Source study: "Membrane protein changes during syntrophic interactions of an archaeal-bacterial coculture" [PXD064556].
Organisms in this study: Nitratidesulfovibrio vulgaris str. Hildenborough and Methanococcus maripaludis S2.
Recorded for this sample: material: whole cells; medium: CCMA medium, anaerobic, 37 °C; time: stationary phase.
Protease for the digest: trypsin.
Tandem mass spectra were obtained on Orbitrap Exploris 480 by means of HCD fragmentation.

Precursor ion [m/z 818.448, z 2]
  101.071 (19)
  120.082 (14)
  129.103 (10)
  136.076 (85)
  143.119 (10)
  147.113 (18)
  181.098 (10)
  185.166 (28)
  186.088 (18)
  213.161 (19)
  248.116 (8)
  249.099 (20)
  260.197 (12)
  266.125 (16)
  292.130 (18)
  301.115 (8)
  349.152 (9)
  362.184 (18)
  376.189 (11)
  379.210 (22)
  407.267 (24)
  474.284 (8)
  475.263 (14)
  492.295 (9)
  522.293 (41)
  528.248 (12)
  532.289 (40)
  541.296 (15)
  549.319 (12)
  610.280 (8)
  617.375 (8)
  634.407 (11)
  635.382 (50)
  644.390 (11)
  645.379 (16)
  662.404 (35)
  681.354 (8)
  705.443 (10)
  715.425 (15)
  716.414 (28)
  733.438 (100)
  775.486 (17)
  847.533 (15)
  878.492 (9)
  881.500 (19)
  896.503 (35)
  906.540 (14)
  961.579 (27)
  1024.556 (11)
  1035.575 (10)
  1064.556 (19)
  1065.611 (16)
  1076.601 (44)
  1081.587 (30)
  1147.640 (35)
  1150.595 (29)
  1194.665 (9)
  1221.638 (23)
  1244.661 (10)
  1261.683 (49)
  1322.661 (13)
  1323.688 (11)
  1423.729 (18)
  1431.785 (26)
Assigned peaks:
y6	775.486
y7 +M	906.540
y8 +E	1035.575
y9 +D	1150.595
y10 +A	1221.638
y12 +TT	1423.729
b2 +LV	213.161
a2	185.166
immonium Q	101.071
immonium F	120.082
Top hit: LVTTADEMFQVLLR (90%)
Share of listed intensity explained: 14% | Bonds covered: 6 of 13 | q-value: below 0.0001 | Protein: Flagellar hook-associated protein 1 (DVU_0519, Q72EQ0) | Location: 682-695 | Observed mass: 1634.881 Da | Order taken from the database: L1-V2, F9-R14
Probable second peptide in the scan: QHLLGLAYQGLNADNLVIDFIK (3+), giving y1 147.113, y2 260.197, b2 266.125, b3 379.210, y3 407.267, b4 492.295, y4 522.293, b5 549.319, y5 635.382, b6 662.404, b7 733.438, y7 847.533, b8 896.503, y8 961.579, b9 1024.556, y9 1076.601, b10 1081.587, y10 1147.640, b11 1194.665, y11 1261.683, y13 1431.785